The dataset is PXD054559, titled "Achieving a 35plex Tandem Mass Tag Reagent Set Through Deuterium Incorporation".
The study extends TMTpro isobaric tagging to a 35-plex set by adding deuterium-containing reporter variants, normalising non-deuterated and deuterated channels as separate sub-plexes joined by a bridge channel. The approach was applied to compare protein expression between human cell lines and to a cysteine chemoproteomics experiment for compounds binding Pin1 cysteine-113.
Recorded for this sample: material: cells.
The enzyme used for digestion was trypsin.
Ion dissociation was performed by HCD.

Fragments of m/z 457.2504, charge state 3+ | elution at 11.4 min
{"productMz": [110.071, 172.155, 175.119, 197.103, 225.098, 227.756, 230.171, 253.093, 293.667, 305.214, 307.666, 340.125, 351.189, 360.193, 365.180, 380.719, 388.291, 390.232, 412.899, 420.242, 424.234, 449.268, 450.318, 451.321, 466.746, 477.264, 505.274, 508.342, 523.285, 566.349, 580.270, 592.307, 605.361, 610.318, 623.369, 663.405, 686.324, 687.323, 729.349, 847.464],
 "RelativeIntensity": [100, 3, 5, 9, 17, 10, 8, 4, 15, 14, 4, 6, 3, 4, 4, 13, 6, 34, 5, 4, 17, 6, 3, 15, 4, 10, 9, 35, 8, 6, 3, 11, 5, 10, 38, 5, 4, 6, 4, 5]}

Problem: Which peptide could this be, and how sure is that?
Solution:
1. [TMTpro]-MSSHDGK[TMTpro]	98%

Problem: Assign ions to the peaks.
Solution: 110.07 = imm. H | 197.10 = internal-SH-CO | 225.10 = internal-SH | 253.09 = internal-HD | 305.21 = tag ion | 340.13 = internal-SHD | 380.72 = y4(2+) | 424.23 = y5(2+) | 451.32 = y1 | 505.27 = b2-H2O | 508.34 = y2 | 523.29 = b2 | 592.31 = b3-H2O | 605.36 = y3-H2O | 610.32 = b3 | 623.37 = y3 | 847.46 = y5

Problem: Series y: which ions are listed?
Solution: y1, y2, y3, y4 and y5.

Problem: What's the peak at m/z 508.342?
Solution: For m/z 508.342, the assignment is y2: the last 2 residues (GK), charge 1+.